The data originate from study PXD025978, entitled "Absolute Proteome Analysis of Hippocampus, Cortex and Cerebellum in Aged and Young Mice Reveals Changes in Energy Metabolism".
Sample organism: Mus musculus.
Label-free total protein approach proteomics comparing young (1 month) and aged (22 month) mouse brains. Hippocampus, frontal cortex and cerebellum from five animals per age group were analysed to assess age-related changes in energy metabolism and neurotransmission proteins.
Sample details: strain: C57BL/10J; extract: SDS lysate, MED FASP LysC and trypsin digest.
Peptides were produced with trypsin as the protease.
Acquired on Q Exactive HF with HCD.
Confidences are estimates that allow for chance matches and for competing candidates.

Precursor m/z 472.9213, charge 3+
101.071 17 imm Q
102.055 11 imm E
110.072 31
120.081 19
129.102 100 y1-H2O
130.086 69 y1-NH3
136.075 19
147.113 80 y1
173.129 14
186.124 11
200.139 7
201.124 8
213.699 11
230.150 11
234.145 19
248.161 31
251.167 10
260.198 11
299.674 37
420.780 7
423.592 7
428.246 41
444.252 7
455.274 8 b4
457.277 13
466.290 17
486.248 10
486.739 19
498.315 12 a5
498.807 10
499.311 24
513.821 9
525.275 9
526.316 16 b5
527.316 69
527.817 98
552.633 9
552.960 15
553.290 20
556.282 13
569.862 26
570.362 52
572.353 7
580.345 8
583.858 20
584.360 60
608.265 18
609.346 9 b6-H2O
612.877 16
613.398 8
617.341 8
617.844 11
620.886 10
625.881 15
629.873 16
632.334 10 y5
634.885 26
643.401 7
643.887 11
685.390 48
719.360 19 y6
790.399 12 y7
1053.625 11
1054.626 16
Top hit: ARLNATASLEQDK
Match probability: 0.99
Not ruled out: none
Modifications: none
Chemical formula: C58H101N19O22
Error: +3.7 ppm
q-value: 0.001
Residues whose order the peaks leave open: A1-N4, L9-D12